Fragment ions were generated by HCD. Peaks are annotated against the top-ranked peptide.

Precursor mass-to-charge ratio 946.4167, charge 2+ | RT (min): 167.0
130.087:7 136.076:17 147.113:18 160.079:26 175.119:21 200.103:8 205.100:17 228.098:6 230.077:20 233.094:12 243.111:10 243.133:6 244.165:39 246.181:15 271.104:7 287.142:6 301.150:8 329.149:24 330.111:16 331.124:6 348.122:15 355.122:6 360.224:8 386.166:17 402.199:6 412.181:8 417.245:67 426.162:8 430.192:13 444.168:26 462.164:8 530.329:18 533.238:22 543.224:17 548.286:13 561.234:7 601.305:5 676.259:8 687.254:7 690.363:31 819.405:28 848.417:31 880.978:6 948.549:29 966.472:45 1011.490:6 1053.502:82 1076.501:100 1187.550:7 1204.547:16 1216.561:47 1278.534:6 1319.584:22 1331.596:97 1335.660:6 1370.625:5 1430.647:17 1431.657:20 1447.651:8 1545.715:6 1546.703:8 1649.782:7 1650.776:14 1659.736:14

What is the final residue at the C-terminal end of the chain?
K, that is, lysine.

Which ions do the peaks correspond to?
| m/z | ion |
|---|---|
| 130.087 | y1-17 |
| 136.076 | immonium Y |
| 147.113 | y1 |
| 205.100 | a2 |
| 230.077 | int DGG |
| 233.094 | b2 |
| 246.181 | y2 |
| 330.111 | b3-18 |
| 331.124 | int TDGG |
| 348.122 | b3 |
| 360.224 | y3 |
| 417.245 | y4 |
| 462.164 | b5 |
| 530.329 | y5 |
| 533.238 | a6 |
| 543.224 | b6-18 |
| 561.234 | b6 |
| 676.259 | b7 |
| 690.363 | y6 |
| 819.405 | y7 |
| 966.472 | y8 |
| 1053.502 | y9 |
| 1216.561 | y10 |
| 1331.596 | y11 |
| 1430.647 | y12 |
| 1431.657 | y12 isotope |
| 1659.736 | y15 |

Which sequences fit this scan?
MTDGGVDYSFEC[Carbamidomethyl]IGNVK - almost certain, 99%

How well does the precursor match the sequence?
From the calculated m/z, 946.4137, an error of +3.2 ppm follows.

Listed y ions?
y1, y2, y3, y4, y5, y6, y7, y8, y9, y10, y11, y12 and y15.